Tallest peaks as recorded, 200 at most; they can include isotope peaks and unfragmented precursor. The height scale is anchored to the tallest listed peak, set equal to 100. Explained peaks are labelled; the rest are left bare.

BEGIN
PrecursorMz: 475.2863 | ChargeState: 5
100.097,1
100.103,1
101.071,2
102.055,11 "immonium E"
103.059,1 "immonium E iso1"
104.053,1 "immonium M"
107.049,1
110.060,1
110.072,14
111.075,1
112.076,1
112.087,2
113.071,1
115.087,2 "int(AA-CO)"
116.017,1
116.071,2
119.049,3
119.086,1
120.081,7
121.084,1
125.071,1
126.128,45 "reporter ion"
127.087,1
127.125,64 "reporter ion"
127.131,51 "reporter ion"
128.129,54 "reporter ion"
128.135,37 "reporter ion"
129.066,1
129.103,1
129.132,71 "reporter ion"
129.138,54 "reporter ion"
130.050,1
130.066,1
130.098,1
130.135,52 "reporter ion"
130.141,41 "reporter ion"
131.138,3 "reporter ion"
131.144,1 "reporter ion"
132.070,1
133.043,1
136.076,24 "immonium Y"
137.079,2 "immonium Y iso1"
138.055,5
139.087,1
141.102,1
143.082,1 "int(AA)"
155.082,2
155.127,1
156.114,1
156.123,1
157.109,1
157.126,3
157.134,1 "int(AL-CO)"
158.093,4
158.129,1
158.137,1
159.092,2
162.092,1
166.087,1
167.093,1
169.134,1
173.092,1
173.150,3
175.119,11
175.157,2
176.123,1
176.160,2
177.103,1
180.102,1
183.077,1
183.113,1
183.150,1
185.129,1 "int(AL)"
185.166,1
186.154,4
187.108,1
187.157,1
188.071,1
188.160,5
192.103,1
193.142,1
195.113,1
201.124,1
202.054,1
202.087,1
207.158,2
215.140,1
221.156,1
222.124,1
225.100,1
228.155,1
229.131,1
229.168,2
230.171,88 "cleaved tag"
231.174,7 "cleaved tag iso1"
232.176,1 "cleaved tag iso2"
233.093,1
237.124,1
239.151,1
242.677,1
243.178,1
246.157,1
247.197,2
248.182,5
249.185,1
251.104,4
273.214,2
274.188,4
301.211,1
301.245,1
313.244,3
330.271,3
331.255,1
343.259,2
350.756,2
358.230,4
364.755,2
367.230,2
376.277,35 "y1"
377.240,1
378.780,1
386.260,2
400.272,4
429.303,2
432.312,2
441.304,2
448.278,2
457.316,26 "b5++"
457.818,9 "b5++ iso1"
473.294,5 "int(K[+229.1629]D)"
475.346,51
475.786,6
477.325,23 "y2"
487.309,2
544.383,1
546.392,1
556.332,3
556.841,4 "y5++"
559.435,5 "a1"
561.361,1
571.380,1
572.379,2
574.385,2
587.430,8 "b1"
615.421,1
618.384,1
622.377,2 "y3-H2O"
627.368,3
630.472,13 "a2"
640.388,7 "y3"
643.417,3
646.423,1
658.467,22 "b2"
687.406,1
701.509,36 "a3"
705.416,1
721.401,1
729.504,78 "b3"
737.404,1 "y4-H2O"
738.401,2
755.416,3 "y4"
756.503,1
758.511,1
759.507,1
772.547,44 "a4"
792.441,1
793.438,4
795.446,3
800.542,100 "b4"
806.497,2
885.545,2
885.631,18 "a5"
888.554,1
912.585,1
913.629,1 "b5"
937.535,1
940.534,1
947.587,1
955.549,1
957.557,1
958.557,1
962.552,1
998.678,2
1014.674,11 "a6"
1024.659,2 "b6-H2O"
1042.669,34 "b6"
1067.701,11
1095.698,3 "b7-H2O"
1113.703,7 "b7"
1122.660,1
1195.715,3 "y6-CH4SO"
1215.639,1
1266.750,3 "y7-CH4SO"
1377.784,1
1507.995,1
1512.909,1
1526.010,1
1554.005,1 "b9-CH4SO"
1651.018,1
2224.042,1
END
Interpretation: [+229.1629]-K[+229.1629]AAALEAM[+15.9949]K[+229.1629]DYTK[+229.1629] (confidence 99%)
Modified residues: a TMT 6/10/11-plex tag on the N-terminus, a TMT 6/10/11-plex tag on K1, oxidation on M8, a TMT 6/10/11-plex tag on K9 and a TMT 6/10/11-plex tag on K13
Monoisotopic mass: 2371.3956 Da
Mass error: -0.2 ppm
Share of listed intensity explained: 79%
Cleavages seen: 12 of 12
Residues whose order the peaks leave open: none

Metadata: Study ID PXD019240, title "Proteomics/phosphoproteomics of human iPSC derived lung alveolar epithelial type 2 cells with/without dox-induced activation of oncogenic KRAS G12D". The analysed material came from Homo sapiens. Protein digestion was performed with trypsin. Analysis was carried out on Q Exactive HF-X. Fragments with a clear isotope pattern were recalculated as singly charged ions.